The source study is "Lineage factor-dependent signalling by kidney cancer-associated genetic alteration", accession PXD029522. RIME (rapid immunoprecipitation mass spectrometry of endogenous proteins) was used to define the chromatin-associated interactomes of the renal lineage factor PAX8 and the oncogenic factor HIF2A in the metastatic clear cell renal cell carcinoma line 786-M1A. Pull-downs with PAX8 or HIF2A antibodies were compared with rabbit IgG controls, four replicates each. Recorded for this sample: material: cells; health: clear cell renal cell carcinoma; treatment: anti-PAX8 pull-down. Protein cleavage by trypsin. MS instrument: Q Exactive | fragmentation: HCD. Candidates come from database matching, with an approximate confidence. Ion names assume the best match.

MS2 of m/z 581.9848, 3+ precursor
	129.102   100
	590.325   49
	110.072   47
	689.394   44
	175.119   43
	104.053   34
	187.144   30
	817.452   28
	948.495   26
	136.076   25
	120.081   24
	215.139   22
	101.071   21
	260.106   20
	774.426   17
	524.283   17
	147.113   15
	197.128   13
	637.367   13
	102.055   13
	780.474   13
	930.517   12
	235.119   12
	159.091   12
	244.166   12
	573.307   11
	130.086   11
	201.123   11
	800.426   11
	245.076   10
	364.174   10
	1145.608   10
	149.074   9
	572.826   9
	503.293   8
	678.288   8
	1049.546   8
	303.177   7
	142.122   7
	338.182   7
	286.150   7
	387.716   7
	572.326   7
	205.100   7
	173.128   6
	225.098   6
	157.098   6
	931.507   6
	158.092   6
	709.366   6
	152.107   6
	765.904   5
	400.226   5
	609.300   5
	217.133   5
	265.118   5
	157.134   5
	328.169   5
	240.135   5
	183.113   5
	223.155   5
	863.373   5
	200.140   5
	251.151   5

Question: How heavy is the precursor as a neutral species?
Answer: Neutral mass: 1742.933 Da; formula: (m/z − 1.00728) × 3.

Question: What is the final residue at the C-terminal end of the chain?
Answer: Residue: arginine (R).

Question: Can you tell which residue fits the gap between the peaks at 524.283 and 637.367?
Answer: The two peaks differ by 113.084; this matches leucine or isoleucine (L/I), residue mass 113.084.

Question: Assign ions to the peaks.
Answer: 110.072 [imm. H]; 175.119 [y1+]; 136.076 [imm. Y]; 101.071 [imm. Q]; 774.426 [y6+]; 524.283 [y4+]; 637.367 [y5+]; 102.055 [imm. E]; 930.517 [y8+]; 235.119 [b4-NH3++]; 573.307 [y10++]; 1145.608 [y10+]; 338.182 [y2+]; 387.716 [y6++]; 158.092 [y1-NH3+]

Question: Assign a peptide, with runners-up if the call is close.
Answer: {"LKEDISQGVHISVYR": "99%"}
Probable second peptide in the scan: LTMQVSSLQR, 2+, precursor 581.81. Ions: 215.139 [b2+]; 303.177 [y2+]; 503.293 [y4+]; 590.325 [y5+]; 689.394 [y6+]; 817.452 [y7+]; 948.495 [y8+]; 1049.546 [y9+]